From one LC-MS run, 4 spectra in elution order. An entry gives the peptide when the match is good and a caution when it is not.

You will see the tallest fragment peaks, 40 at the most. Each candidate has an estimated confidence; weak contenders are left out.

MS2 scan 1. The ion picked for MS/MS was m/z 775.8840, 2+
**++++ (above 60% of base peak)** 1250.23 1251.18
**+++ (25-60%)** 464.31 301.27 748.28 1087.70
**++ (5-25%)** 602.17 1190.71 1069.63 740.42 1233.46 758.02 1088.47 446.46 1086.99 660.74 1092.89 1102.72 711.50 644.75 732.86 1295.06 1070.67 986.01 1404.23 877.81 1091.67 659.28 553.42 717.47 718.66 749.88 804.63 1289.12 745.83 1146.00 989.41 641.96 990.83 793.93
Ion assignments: y3 = 301.27 | y4 = 464.31 | y7 = 748.28 | y9 = 990.83 | y10 = 1091.67 | y11 = 1190.71 | b10 = 1087.70 | b10-H2O = 1069.63 | b11-NH3 = 1233.46 | b10-H2O isotope = 1070.67
What it could be: {"C[+71.0371]ADVTLEGQVYPGK": "90%"}

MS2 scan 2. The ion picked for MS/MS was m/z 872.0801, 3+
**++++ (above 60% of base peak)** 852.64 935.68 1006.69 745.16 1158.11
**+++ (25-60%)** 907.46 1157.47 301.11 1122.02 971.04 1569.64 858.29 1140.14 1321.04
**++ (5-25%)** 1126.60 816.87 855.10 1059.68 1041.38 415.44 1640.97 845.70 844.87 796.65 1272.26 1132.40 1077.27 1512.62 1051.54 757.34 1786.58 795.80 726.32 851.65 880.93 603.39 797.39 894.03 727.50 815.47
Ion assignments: y3 = 301.11 | y8²⁺ = 415.44 | y19²⁺ = 935.68 | y20²⁺ = 971.04 | y21²⁺ = 1006.69 | b6 = 603.39 | b23²⁺ = 1122.02 | b24²⁺ = 1157.47 | b8 or y15²⁺ = 745.16 | y17²⁺ or b18²⁺ = 858.29
What it could be: {"TEDSGLAAGPPEAAGENFAPC[+71.0371]SVAPGK": "60%", "something else": "40%"}

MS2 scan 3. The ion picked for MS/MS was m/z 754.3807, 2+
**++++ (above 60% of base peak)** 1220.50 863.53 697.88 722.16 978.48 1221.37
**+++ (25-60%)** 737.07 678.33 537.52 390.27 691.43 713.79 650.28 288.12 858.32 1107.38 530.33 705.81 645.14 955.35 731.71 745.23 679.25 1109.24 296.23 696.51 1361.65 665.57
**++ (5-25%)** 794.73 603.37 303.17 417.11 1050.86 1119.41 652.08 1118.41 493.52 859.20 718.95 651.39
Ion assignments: y3 = 303.17 | y4 = 390.27 | y5 = 537.52 | y6 = 650.28 | y8 = 863.53 | y9 = 978.48 | y10 = 1107.38 | y11 = 1220.50 | y12²⁺ = 697.88 | b2 = 288.12 | b4 = 530.33 | b5 = 645.14 | b7 = 858.32 | b9 = 1118.41 | b12 = 1361.65 | prec-H2O²⁺ = 745.23 | y6 isotope = 651.39 | b7 isotope = 859.20 | y11 isotope = 1221.37
What it could be: {"IC[+71.0371]LEDNVLM[+15.9949]SGVK": "90%"}

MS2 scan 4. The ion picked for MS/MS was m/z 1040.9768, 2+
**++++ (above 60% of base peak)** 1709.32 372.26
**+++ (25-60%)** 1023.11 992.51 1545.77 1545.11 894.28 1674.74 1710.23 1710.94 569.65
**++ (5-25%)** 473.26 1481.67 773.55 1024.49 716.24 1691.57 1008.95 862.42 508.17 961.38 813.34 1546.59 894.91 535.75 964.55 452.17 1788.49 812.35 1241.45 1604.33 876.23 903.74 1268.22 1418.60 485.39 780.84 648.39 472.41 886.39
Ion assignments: y3 = 372.26 | y4 = 485.39 | y6 = 716.24 | y8 = 992.51 | y13 = 1545.77 | y13²⁺ = 773.55 | y15²⁺ = 894.91 | b14-H2O = 1691.57 | a4 = 508.17 | y15 or b15-H2O = 1788.49 | y13 isotope = 1546.59
What it could be: {"YEGWPEVVEM[+15.9949]EGC[+71.0371]IPQK": "90%"}

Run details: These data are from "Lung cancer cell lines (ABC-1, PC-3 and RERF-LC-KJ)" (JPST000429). Sample: Homo sapiens. Sample details: strain: ABC-1; material: cells; health: lung adenocarcinoma. The peptides come from proteins digested with trypsin. MS2 spectra: CID, acquired on LTQ Orbitrap. Low-resolution MS/MS; allow 0.5 m/z on fragment masses.